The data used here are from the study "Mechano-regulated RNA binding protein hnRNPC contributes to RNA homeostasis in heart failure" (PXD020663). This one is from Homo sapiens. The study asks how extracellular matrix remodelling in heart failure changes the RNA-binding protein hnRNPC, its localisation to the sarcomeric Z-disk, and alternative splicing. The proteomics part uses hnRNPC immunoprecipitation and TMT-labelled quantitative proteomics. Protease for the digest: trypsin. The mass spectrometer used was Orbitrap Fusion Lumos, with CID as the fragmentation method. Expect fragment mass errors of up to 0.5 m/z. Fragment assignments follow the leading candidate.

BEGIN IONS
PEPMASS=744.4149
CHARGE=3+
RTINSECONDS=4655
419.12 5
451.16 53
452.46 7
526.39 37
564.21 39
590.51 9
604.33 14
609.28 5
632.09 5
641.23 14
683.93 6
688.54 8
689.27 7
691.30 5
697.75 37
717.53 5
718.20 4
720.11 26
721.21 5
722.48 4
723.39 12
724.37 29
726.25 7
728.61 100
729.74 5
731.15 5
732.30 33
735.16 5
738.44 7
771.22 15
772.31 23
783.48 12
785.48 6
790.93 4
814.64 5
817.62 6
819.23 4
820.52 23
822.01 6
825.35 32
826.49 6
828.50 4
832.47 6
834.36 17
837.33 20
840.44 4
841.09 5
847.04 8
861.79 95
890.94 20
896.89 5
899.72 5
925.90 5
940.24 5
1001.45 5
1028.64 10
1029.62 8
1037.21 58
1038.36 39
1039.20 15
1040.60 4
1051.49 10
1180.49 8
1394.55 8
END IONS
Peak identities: 451.16 -> y1, 526.39 -> y6++ or b6++, 564.21 -> y2, 590.51 -> b7++ or y7++, 641.23 -> b8++, 697.75 -> y9++ or b9++, 732.30 -> y3-H2O or b10-H2O++, 825.35 -> b11-H2O++, 834.36 -> b11++, 837.33 -> b4 or y4, 890.94 -> b12++ or y12++, 1051.49 -> y6 or b6, 1394.55 -> b9
Top candidate: [+304.2071]-FNRDVDETISWIK[+304.2071]
Chance of being right: 98%
Alternative assignments: none close
Mods: a TMTpro tag on the N-terminus and a TMTpro tag on K13
Elemental formula: C89[13C]14H161N21[15N]4O29
Calculated monoisotopic mass: 2230.2243 Da
Backbone bonds with an ion: 4 of 12
Observed mass: 2230.223 Da
Stretches of unproven order: F1-T8, S10-W11